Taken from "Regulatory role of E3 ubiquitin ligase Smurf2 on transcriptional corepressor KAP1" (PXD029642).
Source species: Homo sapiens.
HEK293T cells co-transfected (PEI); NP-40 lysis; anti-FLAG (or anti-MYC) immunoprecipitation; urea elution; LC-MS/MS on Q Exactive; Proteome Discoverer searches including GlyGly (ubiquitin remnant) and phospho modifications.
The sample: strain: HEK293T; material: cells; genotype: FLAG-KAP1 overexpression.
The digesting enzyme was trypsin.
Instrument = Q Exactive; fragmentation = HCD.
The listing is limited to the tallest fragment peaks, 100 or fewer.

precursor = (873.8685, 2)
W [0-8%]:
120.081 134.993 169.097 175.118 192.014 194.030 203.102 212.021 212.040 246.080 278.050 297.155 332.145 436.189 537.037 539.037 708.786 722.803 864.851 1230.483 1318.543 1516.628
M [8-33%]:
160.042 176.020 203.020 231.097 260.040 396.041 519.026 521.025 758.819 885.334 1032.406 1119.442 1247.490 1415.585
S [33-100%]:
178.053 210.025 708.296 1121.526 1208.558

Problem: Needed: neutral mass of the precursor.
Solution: 1745.722 Da, obtained as 2 × (m/z − 1.00728).

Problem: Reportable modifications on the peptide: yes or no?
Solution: Yes, as follows: carbamidomethylation on C13.

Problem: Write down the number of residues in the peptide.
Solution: The peptide is 15 residues long.

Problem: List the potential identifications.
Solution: TETPAQSFGYNDC(+57.02)EK - very high, 99%

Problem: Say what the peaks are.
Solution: 708.30 -> y12^2; 758.82 -> y13^2; 1119.44 -> y9; 231.10 -> b2; 1415.59 -> y12; 885.33 -> y7; 1032.41 -> y8; 1247.49 -> y10; 297.16 -> int PAQ; 1230.48 -> y10-NH3; 332.15 -> b3; 1318.54 -> y11; 436.19 -> y3; 1516.63 -> y13; 203.10 -> a2; 864.85 -> precursor-H2O^2; 120.08 -> imm F

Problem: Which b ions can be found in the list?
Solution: b2 and b3.

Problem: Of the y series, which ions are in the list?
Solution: y3, y7, y8, y9, y10, y11, y12 and y13.

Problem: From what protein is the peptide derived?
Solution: Zinc finger protein 567 (ZNF567, Q8N184), residues 203 to 217.

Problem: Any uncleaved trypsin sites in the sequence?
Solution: Zero.